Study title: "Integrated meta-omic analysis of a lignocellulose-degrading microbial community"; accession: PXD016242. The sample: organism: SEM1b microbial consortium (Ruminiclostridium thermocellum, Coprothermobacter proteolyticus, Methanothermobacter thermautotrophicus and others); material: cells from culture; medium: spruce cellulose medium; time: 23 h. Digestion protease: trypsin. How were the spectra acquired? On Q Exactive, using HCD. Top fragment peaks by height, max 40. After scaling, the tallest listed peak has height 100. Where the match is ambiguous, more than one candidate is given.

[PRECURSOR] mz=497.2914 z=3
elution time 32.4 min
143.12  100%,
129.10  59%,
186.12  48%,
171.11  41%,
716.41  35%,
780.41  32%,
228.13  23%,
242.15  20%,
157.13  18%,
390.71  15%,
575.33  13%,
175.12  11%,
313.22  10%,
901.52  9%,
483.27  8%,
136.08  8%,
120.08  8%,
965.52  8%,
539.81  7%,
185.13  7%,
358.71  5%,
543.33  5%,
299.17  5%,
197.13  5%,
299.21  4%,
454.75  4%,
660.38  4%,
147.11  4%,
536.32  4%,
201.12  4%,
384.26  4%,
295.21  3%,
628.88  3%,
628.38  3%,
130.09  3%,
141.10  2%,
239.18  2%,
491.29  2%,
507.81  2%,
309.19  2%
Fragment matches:
imm. Y 136.08
a2 143.12
internal IA-28 157.13
b2 171.11
y1 175.12
internal IA 185.13
internal GK 186.12
b3 228.13
internal GIA 242.15
internal LGK 299.21
y6-64(2+) 358.71
y6(2+) 390.71
y7(2+) 454.75
y8(2+) 483.27
precursor-18(3+) 491.29
y9-64(2+) 507.81
y4 536.32
y9(2+) 539.81
y10-64(2+) 543.33
y10(2+) 575.33
y12-64(2+) 628.38
y12-64(2+)+i 628.88
y12(2+) 660.38
y6-64 716.41
y6 780.41
y8-64 901.52
y8 965.52
Top candidate: GLGIALGKPM(ox)YVVR [99%]
Mods: oxidation on M10
Molecular formula: C68H116N18O17S
Mass error: +2.5 ppm
Explained intensity: 80%
Bonds covered: 9 of 13
Protein's organism: Acetivibrio thermocellus
Residues whose order the peaks leave open: G1-L2, P9-M10, Y11-V13